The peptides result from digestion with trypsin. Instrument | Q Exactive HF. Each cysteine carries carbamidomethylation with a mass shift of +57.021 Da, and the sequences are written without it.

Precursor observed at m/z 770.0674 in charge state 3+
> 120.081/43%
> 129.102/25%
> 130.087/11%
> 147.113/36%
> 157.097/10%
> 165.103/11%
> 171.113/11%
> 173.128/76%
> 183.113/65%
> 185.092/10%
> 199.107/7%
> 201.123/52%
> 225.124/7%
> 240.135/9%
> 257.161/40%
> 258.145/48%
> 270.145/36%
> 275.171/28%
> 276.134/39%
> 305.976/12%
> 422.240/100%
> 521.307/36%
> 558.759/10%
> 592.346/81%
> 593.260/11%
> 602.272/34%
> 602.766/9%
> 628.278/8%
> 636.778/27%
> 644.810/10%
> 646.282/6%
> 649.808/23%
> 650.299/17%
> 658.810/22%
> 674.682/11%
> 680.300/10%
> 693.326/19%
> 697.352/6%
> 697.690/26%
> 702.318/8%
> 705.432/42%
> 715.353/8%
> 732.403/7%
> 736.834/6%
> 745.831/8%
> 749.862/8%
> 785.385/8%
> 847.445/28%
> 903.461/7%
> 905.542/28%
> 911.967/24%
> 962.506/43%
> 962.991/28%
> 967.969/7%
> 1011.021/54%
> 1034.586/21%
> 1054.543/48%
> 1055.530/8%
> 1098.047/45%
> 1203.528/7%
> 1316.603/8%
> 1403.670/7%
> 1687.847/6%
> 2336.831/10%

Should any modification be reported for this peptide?
No modifications to list.

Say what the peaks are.
y1	147.113
y2	275.171
y3	422.240
y4	521.307
y5	592.346
y6	705.432
y8	905.542
y9	1034.586
y12^2	732.403
y14^2	847.445
y15^2	911.967
y16^2	962.506
y17^2	1011.021
y18^2	1054.543
y19^2	1098.047
b2	201.123
b12^2	702.318
b13^2	745.831
y1-H2O	129.102
y1-NH3	130.087
y2-H2O	257.161
y2-NH3	258.145
y15-NH3^2	903.461
b2-H2O	183.113
b3-H2O	270.145
b12-H2O^2	693.326
b13-H2O^2	736.834
a2	173.128
internal SP-CO	157.097
internal AV	171.113
internal SP	185.092
internal PT	199.107
internal FQ	276.134
imm(F)	120.081

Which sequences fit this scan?
ISSPTETERCIESLIAVFQK
Certainty: 99%
Next best: none

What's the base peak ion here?
The peak at m/z 422.240 is assigned to y3, which represents the last 3 residues (FQK), charge 1+.

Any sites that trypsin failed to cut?
Missed cleavages: 1; C-terminal to R9.

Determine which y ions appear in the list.
y1, y2, y3, y4, y5, y6, y8, y9, y12, y14, y15, y16, y17, y18 and y19.